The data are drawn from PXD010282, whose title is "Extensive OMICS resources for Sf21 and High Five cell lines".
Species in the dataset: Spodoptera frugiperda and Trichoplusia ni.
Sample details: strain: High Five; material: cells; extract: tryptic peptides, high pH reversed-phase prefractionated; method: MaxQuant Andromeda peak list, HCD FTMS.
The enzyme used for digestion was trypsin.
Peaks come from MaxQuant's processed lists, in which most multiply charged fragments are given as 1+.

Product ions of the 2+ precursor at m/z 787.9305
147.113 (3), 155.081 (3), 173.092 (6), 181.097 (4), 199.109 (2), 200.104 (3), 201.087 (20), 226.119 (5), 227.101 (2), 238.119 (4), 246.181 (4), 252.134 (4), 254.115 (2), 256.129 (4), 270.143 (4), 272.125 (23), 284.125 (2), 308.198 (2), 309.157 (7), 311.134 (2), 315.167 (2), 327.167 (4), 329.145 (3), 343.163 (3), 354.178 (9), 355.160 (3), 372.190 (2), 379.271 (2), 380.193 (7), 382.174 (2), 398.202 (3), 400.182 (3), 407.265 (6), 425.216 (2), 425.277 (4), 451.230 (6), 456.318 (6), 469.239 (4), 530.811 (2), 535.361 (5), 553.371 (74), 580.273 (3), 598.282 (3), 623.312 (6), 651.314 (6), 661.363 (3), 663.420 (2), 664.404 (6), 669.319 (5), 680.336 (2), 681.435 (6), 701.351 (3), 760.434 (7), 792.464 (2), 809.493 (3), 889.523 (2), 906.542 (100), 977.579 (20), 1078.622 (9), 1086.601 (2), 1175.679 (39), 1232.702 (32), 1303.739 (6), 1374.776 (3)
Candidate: AEAAGPTAPQQPPLVK (0.99)
Modifications: none
Molecular formula: C70H115N19O22
Precursor mass error: +0.0 ppm
Precursor neutral mass: 1573.846 Da
Residues the ladder does not order: A1-E2, P13-L14
Fragment ions:
| m/z | ion |
|---|---|
| 147.113 | y1 |
| 155.081 | int. GP |
| 173.092 | a2 |
| 181.097 | int. PT-H2O |
| 199.109 | int. PT |
| 200.104 | int. AAG |
| 201.087 | b2 |
| 226.119 | int. PQ |
| 238.119 | int. GPT-H2O |
| 246.181 | y2 |
| 252.134 | int. PTA-H2O |
| 254.115 | b3-H2O |
| 256.129 | int. GPT |
| 270.143 | int. PTA |
| 272.125 | b3 |
| 308.198 | int. PPL |
| 315.167 | a4 |
| 327.167 | int. AGPT |
| 329.145 | int. EAAG |
| 343.163 | b4 |
| 354.178 | int. PQQ |
| 372.190 | a5 |
| 382.174 | b5-H2O |
| 398.202 | int. TAPQ |
| 400.182 | b5 |
| 407.265 | int. PPLV |
| 425.216 | int. APQQ |
| 451.230 | int. PQQP |
| 456.318 | y4 |
| 530.811 | y10-H2O++ |
| 553.371 | y5 |
| 580.273 | b7-H2O |
| 598.282 | b7 |
| 623.312 | int. PTAPQQ |
| 651.314 | b8-H2O |
| 661.363 | int. PQQPPL |
| 664.404 | y6-NH3 |
| 669.319 | b8 |
| 681.435 | y6 |
| 792.464 | y7-NH3 |
| 809.493 | y7 |
| 889.523 | y8-NH3 |
| 906.542 | y8 |
| 977.579 | y9 |
| 1078.622 | y10 |
| 1175.679 | y11 |
| 1232.702 | y12 |
| 1303.739 | y13 |
| 1374.776 | y14 |